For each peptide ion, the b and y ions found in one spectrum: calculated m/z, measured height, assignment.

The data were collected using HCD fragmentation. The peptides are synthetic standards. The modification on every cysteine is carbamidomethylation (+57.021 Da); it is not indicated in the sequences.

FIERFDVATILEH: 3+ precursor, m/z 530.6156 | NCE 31
156.077 100 y1
261.160 11 b2
285.119 18 y2
306.671 3 y5 2+
398.203 26 y3
404.703 11 b6 2+
511.287 16 y4
546.303 3 b4
612.335 26 y5
665.344 44 y11 2+
683.372 12 y6
721.886 15 y12 2+
808.399 41 b6
907.467 20 b7
978.504 9 b8
1079.552 4 b9

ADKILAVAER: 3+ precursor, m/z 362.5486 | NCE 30
175.119 38 y1
187.071 2 b2
188.103 2 y3 2+
237.637 2 y4 2+
304.162 18 y2
315.166 9 b3
375.199 100 y3
428.250 22 b4
474.267 37 y4
541.334 11 b5
545.304 23 y5
612.372 15 b6
658.388 9 y6
771.472 4 y7

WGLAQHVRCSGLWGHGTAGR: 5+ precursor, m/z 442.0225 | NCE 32
175.119 13 y1
232.140 4 y2
244.108 3 b2
299.656 43 y6 2+
303.178 15 y3
328.167 16 y7 2+
357.192 5 b3
404.225 20 y4
421.207 18 y8 2+
428.229 5 b4
461.247 100 y5
472.230 7 y13 3+
477.749 2 y9 2+
505.253 26 y14 3+
506.260 11 y10 2+
550.939 28 y15 3+
593.625 9 y16 3+
598.306 16 y6
617.304 30 y17 3+
626.804 5 b11 2+
655.327 33 y7
707.841 1 y13 2+
757.376 6 y14 2+
825.905 7 y15 2+
841.406 9 y8
1010.506 1 y19 2+
1011.512 2 y10
1252.600 4 b11

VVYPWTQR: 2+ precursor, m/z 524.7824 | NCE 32
199.144 35 b2
344.182 45 y5 2+
362.207 4 b3
404.225 11 y3
425.714 16 y6 2+
590.305 20 y4
687.357 100 y5
850.421 60 y6
949.489 6 y7

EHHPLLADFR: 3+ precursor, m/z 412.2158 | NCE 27
175.119 5 y1
251.114 1 b4 2+
254.629 2 y4 2+
267.109 7 b2
307.656 8 b5 2+
311.171 2 y5 2+
322.187 100 y2
364.198 4 b6 2+
399.716 1 b7 2+
404.168 22 b3
416.240 6 y7 2+
437.214 23 y3
457.230 1 b8 2+
484.769 2 y8 2+
501.220 3 b4
508.251 51 y4
614.305 13 b5
621.336 52 y5
727.389 3 b6
734.420 7 y6
831.472 4 y7

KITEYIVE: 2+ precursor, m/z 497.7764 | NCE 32
148.060 100 y1
242.186 4 b2
247.129 53 y2
343.234 4 b3
472.277 13 b4
635.340 63 b5
748.424 70 b6
847.492 10 b7

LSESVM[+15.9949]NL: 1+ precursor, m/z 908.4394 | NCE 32
201.123 25 b2
246.145 17 y2
330.166 17 b3
393.180 100 y3
417.198 31 b4
492.249 12 y4
516.266 20 b5
663.302 10 b6
777.345 5 b7

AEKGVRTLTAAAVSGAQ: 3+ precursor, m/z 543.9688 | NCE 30
147.076 100 y1
201.087 11 b2
218.114 18 y2
275.135 5 y3
329.182 1 b3
362.167 6 y4
461.235 1 y5
514.298 9 b10 2+
549.817 34 b11 2+
585.336 94 b12 2+
634.870 26 b13 2+
678.386 10 b14 2+
706.896 18 b15 2+
742.421 9 b7
855.505 2 b8
956.552 1 b9
1027.589 3 b10
1098.627 5 b11
1169.664 15 b12

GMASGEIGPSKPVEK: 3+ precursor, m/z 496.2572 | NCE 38
147.113 15 y1
189.069 41 b2
260.106 5 b3
276.155 20 y2
375.224 5 y3
392.732 15 y7 2+
421.243 25 y8 2+
472.277 100 y4
477.785 9 y9 2+
542.306 2 y10 2+
570.817 4 y11 2+
600.372 10 y5
614.333 5 y12 2+
649.851 2 y13 2+
687.404 11 y6
784.456 32 y7
841.478 67 y8
954.562 14 y9
1140.626 3 y11

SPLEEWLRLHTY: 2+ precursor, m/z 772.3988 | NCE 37
182.081 17 y1
185.092 91 b2
283.129 24 y2
298.176 44 b3
420.188 18 y3
427.219 32 b4
506.267 18 b8 2+
556.261 18 b5
631.338 5 b10 2+
681.862 4 b11 2+
689.373 37 y5
728.883 6 y11 2+
742.341 5 b6
802.457 49 y6
988.536 84 y7
1011.526 41 b8
1117.579 92 y8
1124.610 26 b9
1246.621 100 y9
1261.669 8 b10
1359.706 57 y10

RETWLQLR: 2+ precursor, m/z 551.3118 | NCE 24
175.119 88 y1
286.151 15 b2
288.203 9 y2
407.714 14 b6 2+
416.262 10 y3
464.256 7 b7 2+
573.278 17 b4
686.362 37 b5
715.425 6 y5
814.421 51 b6
816.473 25 y6
927.505 100 b7
945.515 45 y7

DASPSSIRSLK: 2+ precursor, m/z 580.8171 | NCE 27
147.113 6 y1
187.071 21 b2
274.103 14 b3
347.229 1 y3
395.743 1 y7 2+
444.269 100 y8 2+
487.785 60 y9 2+
503.330 3 y4
523.304 27 y10 2+
616.414 3 y5
703.446 5 y6
790.478 11 y7
814.405 1 b8
887.531 56 y8
901.437 2 b9
974.563 8 y9
1014.521 8 b10

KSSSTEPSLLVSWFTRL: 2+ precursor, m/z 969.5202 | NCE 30
216.134 10 b2
288.203 4 y2
303.166 6 b3
389.251 8 y3
390.198 7 b4
491.246 10 b5
536.319 15 y4
620.289 85 b6
659.880 5 y11 2+
717.341 4 b7
722.398 10 y5
804.373 5 b8
809.430 44 y6
903.973 15 b16 2+
905.473 5 y16 2+
908.499 29 y7
917.457 12 b9
1021.583 24 y8
1030.542 11 b10
1129.610 13 b11
1134.667 10 y9
1216.642 1 b12
1221.699 7 y10
1318.752 100 y11
1447.794 8 y12
1548.842 2 y13

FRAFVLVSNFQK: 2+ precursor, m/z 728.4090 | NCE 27
147.113 89 y1
275.171 30 y2
304.177 14 b2
422.240 30 y3
522.282 12 b4
591.327 11 b10 2+
621.351 35 b5
623.315 68 y5
655.356 14 b11 2+
722.383 21 y6
734.435 52 b6
833.503 100 b7
835.467 26 y7
920.535 33 b8
1034.578 62 b9
1152.641 21 y10
1181.647 70 b10
1309.705 68 b11